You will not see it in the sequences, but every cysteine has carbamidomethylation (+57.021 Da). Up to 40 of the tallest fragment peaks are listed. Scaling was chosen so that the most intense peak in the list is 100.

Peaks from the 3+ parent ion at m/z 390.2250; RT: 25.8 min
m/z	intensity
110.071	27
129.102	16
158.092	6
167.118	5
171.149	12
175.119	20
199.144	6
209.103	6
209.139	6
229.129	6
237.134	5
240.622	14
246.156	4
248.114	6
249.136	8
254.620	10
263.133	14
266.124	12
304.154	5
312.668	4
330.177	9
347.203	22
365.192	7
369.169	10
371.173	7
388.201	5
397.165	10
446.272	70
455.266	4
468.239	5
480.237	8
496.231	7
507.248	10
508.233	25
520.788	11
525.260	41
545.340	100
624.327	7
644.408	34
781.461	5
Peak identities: 175.119 (y(1)) | 246.156 (y(2)) | 347.203 (y(3)) | 446.272 (y(4)) | 545.340 (y(5)) | 644.408 (y(6)) | 781.461 (y(7)) | 455.266 (y(9)++) | 520.788 (y(10)++) | 388.201 (b(4)) | 525.260 (b(5)) | 263.133 (b(5)++) | 624.327 (b(6)) | 312.668 (b(6)++) | 158.092 (y(1)-NH3) | 229.129 (y(2)-NH3) | 330.177 (y(3)-NH3) | 371.173 (b(4)-NH3) | 507.248 (b(5)-H2O) | 508.233 (b(5)-NH3) | 254.620 (b(5)-NH3++) | 304.154 (b(6)-NH3++) | 171.149 (internal VV-CO) | 199.144 (internal VV) | 209.103 (internal AH) | 209.139 (internal HV-CO) | 237.134 (internal HV) | 266.124 (internal GAH) | 365.192 (internal GAHV) | 397.165 (internal MGAH) | 110.071 (Imm-H)
Best hit: KMGAHVVVTAR (secure, 99%)
PTMs: none
Molecular formula: C50H89N17O13S
Precursor error: -1.3 ppm
Bonds covered: 9 of 10
From protein: 11-beta-hydroxysteroid dehydrogenase 1 (HSD11B1, P28845)
Position in protein: 56-66
Organism: Homo sapiens
Neutral mass: 1167.653 Da
Residues whose order the peaks leave open: G3-A4

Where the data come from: Organism(s): Homo sapiens. MS2 fragmentation method: HCD.